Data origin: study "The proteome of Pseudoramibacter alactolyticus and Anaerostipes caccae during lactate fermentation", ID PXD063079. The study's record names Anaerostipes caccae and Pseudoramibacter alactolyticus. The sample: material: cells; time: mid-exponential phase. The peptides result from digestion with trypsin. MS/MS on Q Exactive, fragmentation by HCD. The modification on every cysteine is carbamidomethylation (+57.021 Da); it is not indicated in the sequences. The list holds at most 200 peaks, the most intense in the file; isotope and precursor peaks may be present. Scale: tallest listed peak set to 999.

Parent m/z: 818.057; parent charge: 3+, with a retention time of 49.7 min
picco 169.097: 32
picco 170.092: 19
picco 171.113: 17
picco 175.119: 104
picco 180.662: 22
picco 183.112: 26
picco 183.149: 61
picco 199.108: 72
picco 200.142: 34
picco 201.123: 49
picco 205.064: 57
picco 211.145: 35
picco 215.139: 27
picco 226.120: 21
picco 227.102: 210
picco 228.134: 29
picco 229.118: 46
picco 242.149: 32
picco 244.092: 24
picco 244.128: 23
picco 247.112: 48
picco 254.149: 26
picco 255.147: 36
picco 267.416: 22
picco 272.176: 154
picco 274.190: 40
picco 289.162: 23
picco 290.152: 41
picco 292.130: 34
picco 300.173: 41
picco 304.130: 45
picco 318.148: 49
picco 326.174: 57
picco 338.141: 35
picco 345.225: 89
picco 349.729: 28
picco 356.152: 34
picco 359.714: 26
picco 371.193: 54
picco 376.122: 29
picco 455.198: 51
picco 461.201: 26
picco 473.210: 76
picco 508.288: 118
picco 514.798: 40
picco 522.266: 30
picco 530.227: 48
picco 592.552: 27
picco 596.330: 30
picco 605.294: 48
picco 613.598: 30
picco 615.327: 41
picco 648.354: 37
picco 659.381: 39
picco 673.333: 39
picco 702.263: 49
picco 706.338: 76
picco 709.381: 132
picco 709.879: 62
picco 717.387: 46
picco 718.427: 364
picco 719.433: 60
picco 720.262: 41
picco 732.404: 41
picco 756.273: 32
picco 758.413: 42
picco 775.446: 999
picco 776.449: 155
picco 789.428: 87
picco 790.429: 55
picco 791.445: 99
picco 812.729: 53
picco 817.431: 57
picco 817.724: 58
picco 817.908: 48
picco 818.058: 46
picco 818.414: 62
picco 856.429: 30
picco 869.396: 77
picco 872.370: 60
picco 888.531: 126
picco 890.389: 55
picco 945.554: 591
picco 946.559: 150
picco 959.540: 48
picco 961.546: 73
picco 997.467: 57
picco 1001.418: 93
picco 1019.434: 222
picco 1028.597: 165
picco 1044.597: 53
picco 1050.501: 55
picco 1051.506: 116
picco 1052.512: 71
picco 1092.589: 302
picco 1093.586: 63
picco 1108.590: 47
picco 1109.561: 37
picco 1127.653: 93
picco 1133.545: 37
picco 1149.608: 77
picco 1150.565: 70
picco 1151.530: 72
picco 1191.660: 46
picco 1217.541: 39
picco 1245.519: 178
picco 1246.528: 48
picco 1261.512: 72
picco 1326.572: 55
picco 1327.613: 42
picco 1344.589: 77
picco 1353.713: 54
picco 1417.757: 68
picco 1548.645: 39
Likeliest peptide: WIGGTSAGCEP(ox)EVM(ox)GLGPIYAVR
Estimated probability: 0.65
Ions assigned: y1 (175.119), y2 (274.190), y3 (345.225), y4 (508.288), y6 (718.427), y6 2+ (359.714), y7 (775.446), y8 (888.531), y9 (945.554), y10 (1092.589), y11 (1191.660), y11 2+ (596.330), y13 2+ (717.387), y22 2+ (1133.545), b2 (300.173), b7 (673.333), b9 (890.389), b10 (1019.434), b12 (1261.512), y7-NH3 (758.413), y10-CH4SO (1028.597), y11-CH4SO (1127.653), b9-H2O (872.370), b10-H2O (1001.418), a2 (272.176), prec 3+ (818.058), internal IG (171.113), internal PI-CO (183.149), internal EV-CO (201.123), internal M(ox)G (205.064), internal PI (211.145), internal IGG (228.134), internal EV (229.118), internal VM(ox) (247.112), internal M(ox)GL (318.148), y6 iso1 (719.433), y7 iso1 (776.449), y9 iso1 (946.559), y10 iso1 (1093.586)